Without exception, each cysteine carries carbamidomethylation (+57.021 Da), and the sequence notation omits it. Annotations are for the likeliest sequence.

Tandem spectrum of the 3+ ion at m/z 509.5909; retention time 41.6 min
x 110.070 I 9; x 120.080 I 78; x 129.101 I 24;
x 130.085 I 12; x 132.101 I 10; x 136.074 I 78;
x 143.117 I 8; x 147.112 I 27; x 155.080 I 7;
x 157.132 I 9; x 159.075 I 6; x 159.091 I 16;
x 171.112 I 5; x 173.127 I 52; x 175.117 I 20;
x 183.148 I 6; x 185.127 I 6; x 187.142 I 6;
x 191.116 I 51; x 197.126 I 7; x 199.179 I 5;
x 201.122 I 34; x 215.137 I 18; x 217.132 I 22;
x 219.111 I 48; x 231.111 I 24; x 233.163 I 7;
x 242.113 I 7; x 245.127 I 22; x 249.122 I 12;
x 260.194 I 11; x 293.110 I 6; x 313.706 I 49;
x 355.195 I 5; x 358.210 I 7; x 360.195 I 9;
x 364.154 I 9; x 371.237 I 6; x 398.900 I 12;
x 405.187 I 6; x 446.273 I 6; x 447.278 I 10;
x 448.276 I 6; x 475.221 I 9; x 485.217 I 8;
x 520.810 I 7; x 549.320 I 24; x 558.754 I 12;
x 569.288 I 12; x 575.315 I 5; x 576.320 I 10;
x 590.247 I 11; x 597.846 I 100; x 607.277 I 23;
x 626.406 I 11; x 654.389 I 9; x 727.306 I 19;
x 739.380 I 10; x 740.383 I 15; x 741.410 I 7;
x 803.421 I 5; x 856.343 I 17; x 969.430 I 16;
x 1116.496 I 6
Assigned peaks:
175.12 y1
360.20 y3
475.22 y4
590.25 y5
727.31 y6
364.15 y6++
856.34 y7
969.43 y8
485.22 y8++
1116.50 y9
558.75 y9++
607.28 y10++
405.19 y10+++
201.12 b2
173.13 a2
358.21 internal IPF
110.07 imm H
120.08 imm F
Ranking:
1) SLIPFLEHDDANR [secure, 99%]
Molecular formula: C67H103N19O22
Calculated monoisotopic mass: 1525.7525 Da
Bonds covered: 10 of 12

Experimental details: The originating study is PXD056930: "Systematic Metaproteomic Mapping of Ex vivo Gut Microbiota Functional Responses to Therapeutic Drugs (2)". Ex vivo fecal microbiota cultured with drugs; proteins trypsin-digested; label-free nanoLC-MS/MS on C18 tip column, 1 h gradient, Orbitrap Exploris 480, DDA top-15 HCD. The sample: organism: human gut metagenome; material: feces (ex vivo cultured gut microbiota). The enzyme used for digestion was trypsin. Precursors were fragmented using HCD; instrument: Orbitrap Exploris 480.